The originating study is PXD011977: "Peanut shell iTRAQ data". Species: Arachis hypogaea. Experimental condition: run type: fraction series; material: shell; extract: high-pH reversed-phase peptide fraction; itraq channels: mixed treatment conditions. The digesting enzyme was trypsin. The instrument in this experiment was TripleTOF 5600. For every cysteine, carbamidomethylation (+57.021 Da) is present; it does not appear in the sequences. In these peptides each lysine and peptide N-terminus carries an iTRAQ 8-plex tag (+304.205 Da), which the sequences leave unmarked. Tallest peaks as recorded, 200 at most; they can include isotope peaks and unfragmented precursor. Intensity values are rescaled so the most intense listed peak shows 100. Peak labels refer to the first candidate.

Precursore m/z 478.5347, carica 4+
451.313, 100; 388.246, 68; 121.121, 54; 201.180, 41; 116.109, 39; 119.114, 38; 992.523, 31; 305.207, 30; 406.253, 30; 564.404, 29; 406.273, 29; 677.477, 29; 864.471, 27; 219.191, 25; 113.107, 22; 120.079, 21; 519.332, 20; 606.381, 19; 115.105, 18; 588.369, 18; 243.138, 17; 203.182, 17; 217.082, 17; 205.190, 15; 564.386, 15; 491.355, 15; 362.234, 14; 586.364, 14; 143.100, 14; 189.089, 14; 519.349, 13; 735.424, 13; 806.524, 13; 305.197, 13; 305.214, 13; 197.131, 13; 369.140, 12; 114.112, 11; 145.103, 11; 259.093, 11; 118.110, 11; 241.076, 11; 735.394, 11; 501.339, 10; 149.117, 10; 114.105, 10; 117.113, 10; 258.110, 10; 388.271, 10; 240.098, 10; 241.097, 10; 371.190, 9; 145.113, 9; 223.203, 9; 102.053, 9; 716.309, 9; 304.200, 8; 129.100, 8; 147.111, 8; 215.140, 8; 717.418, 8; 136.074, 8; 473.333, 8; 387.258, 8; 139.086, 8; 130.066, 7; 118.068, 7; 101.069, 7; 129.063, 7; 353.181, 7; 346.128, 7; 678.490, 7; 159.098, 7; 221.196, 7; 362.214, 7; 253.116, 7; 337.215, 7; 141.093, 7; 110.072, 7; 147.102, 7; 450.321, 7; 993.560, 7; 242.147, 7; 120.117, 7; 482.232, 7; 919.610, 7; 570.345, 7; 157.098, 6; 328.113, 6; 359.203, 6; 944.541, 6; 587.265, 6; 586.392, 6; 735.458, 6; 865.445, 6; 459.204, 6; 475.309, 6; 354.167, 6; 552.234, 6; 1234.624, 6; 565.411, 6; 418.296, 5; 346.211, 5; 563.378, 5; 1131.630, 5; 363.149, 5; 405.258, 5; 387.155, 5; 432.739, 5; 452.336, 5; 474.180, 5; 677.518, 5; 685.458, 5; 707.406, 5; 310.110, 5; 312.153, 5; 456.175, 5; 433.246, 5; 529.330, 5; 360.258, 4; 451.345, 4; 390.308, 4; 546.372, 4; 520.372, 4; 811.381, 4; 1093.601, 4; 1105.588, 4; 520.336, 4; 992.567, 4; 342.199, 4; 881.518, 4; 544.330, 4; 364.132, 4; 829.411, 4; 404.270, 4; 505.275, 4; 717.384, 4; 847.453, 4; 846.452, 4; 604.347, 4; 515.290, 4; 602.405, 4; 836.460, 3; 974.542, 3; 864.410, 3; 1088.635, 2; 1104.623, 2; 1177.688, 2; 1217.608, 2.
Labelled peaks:
| m/z | ion |
|---|---|
| 451.313 | y1 +K |
| 564.404 | y2 +L |
| 677.477 | y3 +L |
| 806.524 | y4 +E |
| 919.610 | y5 +L |
| 406.253 | b1 +T |
| 519.349 | b2 +I |
| 606.381 | b3 +S |
| 735.424 | b4 +E |
| 864.471 | b5 +E |
| 992.523 | b6 +Q |
| 1105.588 | b7 +L |
| 1234.624 | b8 +E |
| 501.339 | b2-H2O |
| 588.369 | b3-H2O |
| 717.418 | b4-H2O |
| 846.452 | b5-H2O |
| 1217.608 | b8-NH3 |
| 491.355 | a2 |
| 353.181 | int(EQL-H2O) |
| 371.190 | int(EQL) |
| 474.180 | int(SEEQ) |
| 101.069 | imm Q |
| 102.053 | imm E |
| 305.214 | intact tag |
| 113.107 | reporter ion |
| 114.105 | reporter ion |
| 114.112 | reporter ion |
| 115.105 | reporter ion |
| 116.109 | reporter ion |
| 117.113 | reporter ion |
| 118.110 | reporter ion |
| 119.114 | reporter ion |
| 120.117 | reporter ion |
| 121.121 | reporter ion |
| 565.411 | y2 isotope |
| 847.453 | b5-H2O isotope |
Rank 1: TISEEQLELLK (confidence 0.99)
Mods: only the fixed ones
Molecular formula: C71[13C]14H147N19[15N]2O27
Calculated monoisotopic mass: 1910.1186 Da
Error: -4.6 ppm
Matched intensity: 40%
Backbone bonds with an ion: 10 of 10
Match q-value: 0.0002
Taxon: Arachis hypogaea